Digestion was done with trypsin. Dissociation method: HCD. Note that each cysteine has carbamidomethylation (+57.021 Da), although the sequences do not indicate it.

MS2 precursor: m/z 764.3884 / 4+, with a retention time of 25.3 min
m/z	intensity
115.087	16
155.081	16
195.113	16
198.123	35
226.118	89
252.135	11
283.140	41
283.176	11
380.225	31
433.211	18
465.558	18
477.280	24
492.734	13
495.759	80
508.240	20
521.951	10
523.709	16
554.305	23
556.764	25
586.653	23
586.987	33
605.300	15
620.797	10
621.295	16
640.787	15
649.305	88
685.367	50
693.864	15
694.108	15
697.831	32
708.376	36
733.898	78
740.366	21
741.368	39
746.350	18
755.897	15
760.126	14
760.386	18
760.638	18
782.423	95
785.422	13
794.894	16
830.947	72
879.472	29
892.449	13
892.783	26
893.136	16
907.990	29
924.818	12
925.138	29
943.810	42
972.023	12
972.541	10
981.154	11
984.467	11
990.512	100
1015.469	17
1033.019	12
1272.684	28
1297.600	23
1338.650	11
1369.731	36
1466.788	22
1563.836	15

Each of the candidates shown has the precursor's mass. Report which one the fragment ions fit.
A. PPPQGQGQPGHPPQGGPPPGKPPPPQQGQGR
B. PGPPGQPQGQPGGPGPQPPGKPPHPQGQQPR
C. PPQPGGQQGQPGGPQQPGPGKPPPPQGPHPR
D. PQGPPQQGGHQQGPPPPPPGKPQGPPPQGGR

Answer: D (PQGPPQQGGHQQGPPPPPPGKPQGPPPQGGR). Count of matched b and y ions: 2 for A, 2 for B, 1 for C and 33 for D.

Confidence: almost certain
Fragment matches: 155.08 = int GP, 195.11 = int PP, 198.12 = a(2), 226.12 = b(2), 252.14 = int GPP, 283.14 = b(3), 283.18 = int PGK, 477.28 = int PPPGK, 492.73 = b(10)(2+), 495.76 = y(10)(2+), 521.95 = y(16)(3+), 554.31 = y(17)(3+), 556.76 = b(11)(2+), 586.65 = y(18)(3+), 586.99 = y(18)(3+)+i, 605.30 = b(6), 620.80 = b(12)(2+), 640.79 = b(13)-NH3(2+), 649.31 = b(13)(2+), 685.37 = y(14)(2+), 697.83 = b(14)(2+), 708.38 = y(7), 733.90 = y(15)(2+), 746.35 = b(15)(2+), 760.13 = p-NH3(4+), 782.42 = y(16)(2+), 794.89 = b(16)(2+), 830.95 = y(17)(2+), 879.47 = y(18)(2+), 892.45 = y(27)(3+), 892.78 = y(27)(3+)+i, 907.99 = y(19)(2+), 924.82 = y(28)(3+), 943.81 = y(29)(3+), 972.02 = y(20)(2+), 984.47 = b(10), 990.51 = y(10), 1033.02 = b(21)(2+), 1272.68 = y(13), 1297.60 = b(13), 1369.73 = y(14), 1466.79 = y(15), 1563.84 = y(16)